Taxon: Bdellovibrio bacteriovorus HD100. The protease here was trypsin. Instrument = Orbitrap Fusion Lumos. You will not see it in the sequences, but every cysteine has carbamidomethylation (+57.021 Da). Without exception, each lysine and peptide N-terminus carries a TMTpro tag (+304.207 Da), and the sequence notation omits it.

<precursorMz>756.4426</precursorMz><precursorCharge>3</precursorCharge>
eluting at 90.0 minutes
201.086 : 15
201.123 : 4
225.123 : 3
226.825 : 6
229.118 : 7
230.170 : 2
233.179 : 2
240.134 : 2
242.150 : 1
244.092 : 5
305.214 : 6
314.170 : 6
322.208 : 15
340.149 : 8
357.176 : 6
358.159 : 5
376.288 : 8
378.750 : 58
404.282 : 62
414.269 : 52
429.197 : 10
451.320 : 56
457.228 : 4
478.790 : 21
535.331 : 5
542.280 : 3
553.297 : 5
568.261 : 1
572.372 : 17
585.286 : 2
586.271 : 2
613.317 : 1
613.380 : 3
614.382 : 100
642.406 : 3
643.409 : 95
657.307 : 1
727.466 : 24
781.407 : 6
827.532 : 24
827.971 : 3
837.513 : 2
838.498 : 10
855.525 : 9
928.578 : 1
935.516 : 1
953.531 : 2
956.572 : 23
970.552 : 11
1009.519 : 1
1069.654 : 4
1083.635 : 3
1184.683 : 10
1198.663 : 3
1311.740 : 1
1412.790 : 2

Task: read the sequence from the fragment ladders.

From precursor m/z 756.4426 and charge 3+, the neutral mass comes to 2266.306 Da.

y series | from C-terminus | start H2O + H+ (19.018):
y1 451.320: +432.302 = K(+304.21)
y2 614.382: +163.062 = Y
y3 727.466: +113.084 = L/I
y4 855.525: +128.059 = Q
y5 970.552: +115.027 = D
y6 1083.635: +113.083 = L/I
y7 1198.663: +115.028 = D
y8 1311.740: +113.077 = L/I
Last y ion to whole peptide (MH+): 955.57 = residues not identified by this step

Start at 1.007 (a proton) and follow the b series from the N-terminus:
b1 404.282: +403.275 = V with the terminal +304.21
b3 572.372: +168.090 = possibly A + P (order not shown)
b4 643.409: +71.037 = A
b6 827.532: +184.123 = possibly A + L/I (order not shown)
b7 956.572: +129.040 = E
b8 1069.654: +113.082 = L/I
b9 1184.683: +115.029 = D
b11 1412.790: +228.107 = possibly D + L/I, or E + V, or M + P (order not shown)

Partial sequence: V[168.090]A[184.123]ELDLDQLYK. Mass does not tell L from I, so L stands for either.

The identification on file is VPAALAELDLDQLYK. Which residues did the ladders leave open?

Gap 168.090 -> PA (168.090)
Gap 184.123 -> LA (184.121)
Whole peptide: calculated 2266.307 Da, measured 2266.306.

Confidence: 0.99
Assigned peaks: 201.086 int(AE), 201.123 int(LD-28), 229.118 int(LD), 240.134 int(PAA), 242.150 int(QL), 244.092 int(DQ), 305.214 cleaved tag, 314.170 int(LAE), 340.149 int(ELD-18), 357.176 int(LDQ), 358.159 int(ELD), 376.288 a1, 404.282 b1, 429.197 int(AELD), 451.320 y1, 457.228 int(LDLD), 553.297 int(PAALAE), 572.372 b3, 614.382 y2, 643.409 b4, 727.466 y3, 827.532 b6, 837.513 y4-18, 838.498 y4-17, 855.525 y4, 928.578 a7, 953.531 y5-17, 956.572 b7, 970.552 y5, 1069.654 b8, 1083.635 y6, 1184.683 b9, 1198.663 y7, 1311.740 y8, 1412.790 b11